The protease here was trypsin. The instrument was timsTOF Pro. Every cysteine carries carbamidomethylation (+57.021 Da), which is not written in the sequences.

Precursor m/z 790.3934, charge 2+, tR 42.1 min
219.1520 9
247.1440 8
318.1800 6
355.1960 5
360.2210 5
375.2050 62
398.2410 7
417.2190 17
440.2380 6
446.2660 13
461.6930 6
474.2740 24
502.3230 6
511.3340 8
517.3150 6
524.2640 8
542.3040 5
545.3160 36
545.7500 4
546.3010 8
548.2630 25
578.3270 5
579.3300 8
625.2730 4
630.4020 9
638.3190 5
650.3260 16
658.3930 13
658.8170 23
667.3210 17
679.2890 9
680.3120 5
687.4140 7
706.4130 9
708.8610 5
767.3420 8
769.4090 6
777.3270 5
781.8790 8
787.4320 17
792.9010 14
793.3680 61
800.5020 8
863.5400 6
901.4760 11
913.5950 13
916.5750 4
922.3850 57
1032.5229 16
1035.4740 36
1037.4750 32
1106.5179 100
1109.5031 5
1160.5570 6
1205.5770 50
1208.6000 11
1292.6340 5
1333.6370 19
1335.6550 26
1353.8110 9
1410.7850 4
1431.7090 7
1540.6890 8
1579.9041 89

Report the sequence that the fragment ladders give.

Precursor neutral mass is 1578.772 Da (m/z 790.3934, charge state 2+).

Take water plus a proton (19.018) as the start and read the y series from the C-terminus:
y 417.2190: +398.2012 = unidentified residues
y 548.2630: +131.0440 = M
y 679.2890: +131.0260 = M
y 922.3850: +243.0960 = tentatively D + Q, or E + N, or G + W, order unknown
y 1035.4740: +113.0890 = L/I
y 1106.5179: +71.0439 = A
y 1205.5770: +99.0591 = V
y 1333.6370: +128.0600 = Q
From the end of the y ladder to the whole peptide (MH+): 246.14 = tentatively F + V, order unknown

b ladder from the N-terminus, baseline proton = 1.007:
b2 247.1440: +246.1367 = tentatively F + V, order unknown
b3 375.2050: +128.0610 = Q
b4 474.2740: +99.0690 = V
b5 545.3160: +71.0420 = A
b6 658.3930: +113.0770 = L/I
b7 787.4320: +129.0390 = E
b8 901.4760: +114.0440 = N
b9 1032.5229: +131.0469 = M

Together the steps give <246.1367>QVALENMM<398.2012>, with each open stretch written as its mass. Read L as L or I.

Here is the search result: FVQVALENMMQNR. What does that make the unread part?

- FV: calculated 246.137, observed 246.1367
- QNR: calculated 398.203, observed 398.2012
Its calculated mass is 1578.765 Da, and the precursor gives 1578.772.

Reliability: 99%
Fragment ions:
m/z 417.2190: y3
m/z 548.2630: y4
m/z 679.2890: y5
m/z 922.3850: y7
m/z 461.6930: y7++
m/z 1035.4740: y8
m/z 1106.5179: y9
m/z 1205.5770: y10
m/z 1333.6370: y11
m/z 667.3210: y11++
m/z 247.1440: b2
m/z 375.2050: b3
m/z 474.2740: b4
m/z 545.3160: b5
m/z 658.3930: b6
m/z 787.4320: b7
m/z 901.4760: b8
m/z 1032.5229: b9
m/z 658.8170: y11-NH3++
m/z 769.4090: b7-H2O
m/z 219.1520: a2
m/z 517.3150: a5
m/z 630.4020: a6
m/z 781.8790: precursor-NH3++
m/z 398.2410: int VQVA